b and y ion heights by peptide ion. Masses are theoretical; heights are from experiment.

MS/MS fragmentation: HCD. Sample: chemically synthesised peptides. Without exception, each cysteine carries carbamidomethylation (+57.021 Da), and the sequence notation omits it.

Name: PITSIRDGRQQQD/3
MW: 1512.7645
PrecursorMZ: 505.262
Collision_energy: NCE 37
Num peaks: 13
134.045 4 y1
211.144 6 b2
262.103 3 y2
312.192 1 b3
390.162 1 y3
399.224 1 b4
501.739 1 y8 2+
558.281 2 y9 2+
601.797 8 y10 2+
652.321 100 y11 2+
708.863 60 y12 2+
731.343 8 y6
846.370 5 y7

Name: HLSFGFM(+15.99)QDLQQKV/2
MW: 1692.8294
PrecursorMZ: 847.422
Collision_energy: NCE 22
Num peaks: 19
246.181 21 y2
251.150 100 b2
338.182 15 b3
374.240 16 y3
485.251 9 b4
502.298 12 y4
596.776 10 b10 2+
615.382 23 y5
724.835 10 b12 2+
778.893 13 y13 2+
788.882 15 b13 2+
836.376 11 b7
1079.462 16 b9
1192.546 21 b10
1209.593 20 y10
1320.604 23 b11
1356.662 11 y11
1443.694 65 y12
1448.663 20 b12

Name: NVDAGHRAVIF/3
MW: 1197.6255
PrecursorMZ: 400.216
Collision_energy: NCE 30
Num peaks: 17
166.086 100 y1
214.119 11 b2
279.170 11 y2
329.146 2 b3
371.722 2 y6 2+
375.686 5 b7 2+
400.232 14 y7 2+
411.204 15 b8 2+
435.751 5 y8 2+
460.738 9 b9 2+
493.264 19 y9 2+
605.377 6 y5
742.436 3 y6
799.457 6 y7
870.494 2 y8
920.470 2 b9
985.521 2 y9

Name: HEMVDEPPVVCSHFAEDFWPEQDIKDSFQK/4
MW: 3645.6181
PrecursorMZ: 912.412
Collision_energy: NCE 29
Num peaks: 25
147.113 21 y1
267.109 48 b2
398.149 15 b3
497.218 18 b4
509.272 17 y4
612.245 14 b5
624.299 10 y5
667.833 100 y11 2+
741.287 44 b6
752.394 21 y6
832.863 11 b14 2+
834.407 10 y13 2+
865.478 21 y7
969.453 15 y24 3+
980.505 17 y8
990.417 56 b17 2+
1034.461 14 b9
1063.951 61 b18 2+
1065.494 15 y17 2+
1108.563 16 y9
1133.530 11 b10
1156.991 20 b19 2+
1237.606 16 y10
1334.659 63 y11
1453.676 16 y24 2+

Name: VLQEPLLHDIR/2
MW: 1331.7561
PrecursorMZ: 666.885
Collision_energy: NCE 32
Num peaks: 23
175.119 7 y1
213.160 15 b2
288.203 54 y2
327.190 1 y5 2+
341.218 18 b3
383.732 1 y6 2+
403.230 6 y3
432.259 17 y7 2+
470.261 7 b4
496.780 1 y8 2+
540.289 14 y4
560.809 5 y9 2+
567.314 1 b5
617.351 8 y10 2+
653.373 9 y5
680.398 1 b6
766.457 5 y6
793.482 1 b7
863.510 100 y7
992.552 27 y8
1045.568 6 b9
1120.611 20 y9
1233.695 1 y10

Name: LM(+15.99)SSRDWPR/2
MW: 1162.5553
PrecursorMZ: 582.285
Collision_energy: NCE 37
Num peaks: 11
175.119 37 y1
261.127 3 b2
272.172 20 y2
365.193 3 y5 2+
408.709 7 y6 2+
452.225 12 y7 2+
458.251 100 y3
573.278 15 y4
706.319 13 b6
892.398 3 b7
903.443 2 y7

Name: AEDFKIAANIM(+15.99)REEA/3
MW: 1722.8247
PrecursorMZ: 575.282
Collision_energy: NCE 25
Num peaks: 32
201.087 61 b2
219.098 2 y2
316.114 12 b3
326.142 2 y5 2+
382.684 15 y6 2+
388.203 3 b7 2+
423.721 3 b8 2+
439.705 6 y7 2+
463.182 2 b4
475.224 2 y8 2+
480.743 8 b9 2+
504.241 13 y4
537.285 4 b10 2+
567.285 2 y10 2+
591.277 3 b5
631.332 8 y11 2+
651.277 48 y5
688.853 2 b12 2+
704.361 6 b6
704.866 19 y12 2+
753.375 15 b13 2+
762.380 100 y13 2+
764.361 17 y6
775.398 8 b7
817.896 24 b14 2+
826.901 14 y14 2+
846.436 12 b8
878.404 8 y7
949.441 5 y8
960.479 21 b9
1020.478 7 y9
1133.562 4 y10

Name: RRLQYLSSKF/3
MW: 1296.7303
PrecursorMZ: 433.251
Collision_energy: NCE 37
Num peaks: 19
157.108 7 b2 2+
166.086 100 y1
213.650 2 b3 2+
277.680 23 b4 2+
294.181 9 y2
313.210 6 b2
359.211 54 b5 2+
381.213 3 y3
415.753 48 b6 2+
426.294 15 b3
459.269 66 b7 2+
502.785 33 b8 2+
554.352 6 b4
566.833 51 b9 2+
581.329 2 y5
717.415 13 b5
830.500 8 b6
917.532 12 b7
1004.564 2 b8

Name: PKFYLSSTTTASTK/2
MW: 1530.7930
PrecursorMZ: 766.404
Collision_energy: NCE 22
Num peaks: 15
147.113 9 y1
226.155 100 b2
335.193 12 y3
373.223 38 b3
536.287 26 b4
649.371 36 b5
709.373 11 y7
717.877 33 y13 2+
736.403 23 b6
796.405 24 y8
883.437 60 y9
996.521 40 y10
1159.584 41 y11
1197.615 11 b11
1306.652 98 y12

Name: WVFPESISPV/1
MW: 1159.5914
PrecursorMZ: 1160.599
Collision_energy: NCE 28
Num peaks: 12
215.139 13 y2
286.155 25 b2
302.171 11 y3
433.223 17 b3
631.330 2 y6
659.319 12 b5
728.383 100 y7
746.351 18 b6
859.435 37 b7
875.451 52 y8
946.467 28 b8
974.519 3 y9

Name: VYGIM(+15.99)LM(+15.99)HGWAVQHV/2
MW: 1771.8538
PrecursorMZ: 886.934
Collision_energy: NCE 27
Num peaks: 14
255.145 100 y2
263.139 17 b2
320.160 23 b3
383.204 19 y3
482.272 18 y4
553.309 18 y5
670.816 24 y11 2+
755.868 35 y13 2+
796.410 53 y7
828.395 36 b14 2+
837.400 40 y14 2+
933.469 18 y8
1390.665 22 b12
1518.723 21 b13